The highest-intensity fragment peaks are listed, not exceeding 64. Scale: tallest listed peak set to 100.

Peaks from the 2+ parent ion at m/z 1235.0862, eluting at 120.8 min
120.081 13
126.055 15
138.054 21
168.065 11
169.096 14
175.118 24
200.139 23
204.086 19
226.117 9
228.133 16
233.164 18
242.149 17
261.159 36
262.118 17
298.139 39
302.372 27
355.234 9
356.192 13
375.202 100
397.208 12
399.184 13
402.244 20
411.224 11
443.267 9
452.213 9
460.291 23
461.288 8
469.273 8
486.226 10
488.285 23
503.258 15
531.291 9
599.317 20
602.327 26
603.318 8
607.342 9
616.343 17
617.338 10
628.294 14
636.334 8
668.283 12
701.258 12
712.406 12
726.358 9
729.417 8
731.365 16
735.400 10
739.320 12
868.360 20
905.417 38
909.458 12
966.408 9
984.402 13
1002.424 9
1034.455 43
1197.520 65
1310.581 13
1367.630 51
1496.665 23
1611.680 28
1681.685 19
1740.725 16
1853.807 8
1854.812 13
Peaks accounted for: y1 +R 175.118; y3 +NI 402.244; y4 +E 531.291; y5 +A 602.327; y6 +E 731.365; y7 +C(pam) 905.417; y8 +E 1034.455; y9 +Y 1197.520; y10 +L 1310.581; y11 +G 1367.630; y12 +E 1496.665; y13 +D 1611.680; y14 +E 1740.725; y15 +L 1853.807; b2 +IF 261.159; b3 +N 375.202; b4 +I 488.285; b5 +Q 616.343; b6 +L 729.417; b5-NH3 599.317; b6-NH3 712.406; a2 233.164; a4 460.291; NI-CO internal 200.139; NI internal 228.133; IQ internal 242.149; FN internal 262.118; IQL internal 355.234; NIQ internal 356.192; NIQL internal 469.273; FNIQ internal 503.258; Imm-F 120.081; a4 isotope 461.288; b5 isotope 617.338; y15 isotope 1854.812
Peptide: IFNIQLEDEGLYEC(pam)EAENIR - 90%
PTMs: propionamide on C14
Chemical formula: C107H165N27O38S
Matched intensity: 67%

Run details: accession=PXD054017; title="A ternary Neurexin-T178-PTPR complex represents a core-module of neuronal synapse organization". Species listed for the study: Mus musculus and Rattus norvegicus. Experimental condition: material: brain membrane fraction; treatment: none (input membranes); method: Q Exactive HF-X, HCD top25. The digesting enzyme was trypsin. Fragmentation: HCD.